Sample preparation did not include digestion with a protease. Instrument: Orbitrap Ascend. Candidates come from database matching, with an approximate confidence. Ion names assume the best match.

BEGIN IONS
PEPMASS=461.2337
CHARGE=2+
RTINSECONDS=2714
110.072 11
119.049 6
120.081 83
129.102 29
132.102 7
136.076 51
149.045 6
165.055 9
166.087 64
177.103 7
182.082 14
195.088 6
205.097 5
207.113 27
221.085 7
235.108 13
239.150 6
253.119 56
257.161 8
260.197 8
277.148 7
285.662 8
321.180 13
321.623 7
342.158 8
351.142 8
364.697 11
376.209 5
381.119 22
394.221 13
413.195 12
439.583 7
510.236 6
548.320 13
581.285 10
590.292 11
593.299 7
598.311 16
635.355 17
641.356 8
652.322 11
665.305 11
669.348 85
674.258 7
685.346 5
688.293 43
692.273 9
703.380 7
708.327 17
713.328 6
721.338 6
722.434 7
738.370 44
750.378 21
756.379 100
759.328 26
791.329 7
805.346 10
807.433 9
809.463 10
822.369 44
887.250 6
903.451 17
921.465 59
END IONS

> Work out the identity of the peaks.
166.09 is y(1) +F; 253.12 is y(2) +S; 665.31 is y(6); 257.16 is b(2) +KQ; 394.22 is b(3) +H; 598.31 is b(5) +GF; 669.35 is b(6) +A; 756.38 is b(7) +S; 235.11 is y(2)-H2O; 510.24 is y(5)-H2O; 239.15 is b(2)-H2O; 376.21 is b(3)-H2O; 581.29 is b(5)-NH3; 652.32 is b(6)-NH3; 738.37 is b(7)-H2O; 641.36 is a(6); 921.47 is parent; 177.10 is int. GF-CO; 195.09 is int. HG; 205.10 is int. GF; 342.16 is int. HGF; 413.20 is int. HGFA; 110.07 is immonium H; 120.08 is immonium F

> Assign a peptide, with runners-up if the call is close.
KQHGFASF - 0.99

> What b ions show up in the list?
b2, b3, b5, b6 and b7.

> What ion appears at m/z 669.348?
The ion at m/z 669.348 is b(6), corresponding to the first 6 residues (KQHGFA), charge 1+.

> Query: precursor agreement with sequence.
The calculated m/z equals 461.2325; accordingly, the error equals +2.6 ppm.